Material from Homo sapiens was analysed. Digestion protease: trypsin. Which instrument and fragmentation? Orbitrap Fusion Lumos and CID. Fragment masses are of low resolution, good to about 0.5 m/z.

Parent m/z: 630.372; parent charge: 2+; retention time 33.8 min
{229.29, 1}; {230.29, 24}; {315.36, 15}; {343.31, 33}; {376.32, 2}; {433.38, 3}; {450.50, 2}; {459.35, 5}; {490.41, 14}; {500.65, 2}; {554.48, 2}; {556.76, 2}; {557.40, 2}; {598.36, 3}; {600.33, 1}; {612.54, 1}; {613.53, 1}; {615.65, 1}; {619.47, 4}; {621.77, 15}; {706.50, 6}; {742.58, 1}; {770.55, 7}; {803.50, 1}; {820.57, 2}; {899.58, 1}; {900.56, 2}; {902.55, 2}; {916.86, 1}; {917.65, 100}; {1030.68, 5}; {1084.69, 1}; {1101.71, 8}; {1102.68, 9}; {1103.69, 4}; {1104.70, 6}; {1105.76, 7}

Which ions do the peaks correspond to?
{"376.32": "y1 +K(tmt)", "433.38": "y2 +G", "490.41": "y3 +G", "619.47": "y4 +E", "706.50": "y5 +S", "820.57": "y6 +N", "917.65": "y7 +P", "459.35": "y7²⁺", "343.31": "b1 +(tmt)-L", "554.48": "b3 +PN", "770.55": "b5 +SE", "899.58": "y7-H2O", "900.56": "y7-NH3", "315.36": "a1", "621.77": "p-H2O²⁺"}

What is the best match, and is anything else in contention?
1) (tmt)-LPNSEGGK(tmt) (confidence 0.99)

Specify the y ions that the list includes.
y1, y2, y3, y4, y5, y6 and y7.

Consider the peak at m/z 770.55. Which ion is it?
The identity of the m/z 770.55 peak is b5: the first 5 residues (LPNSE), charge 1+.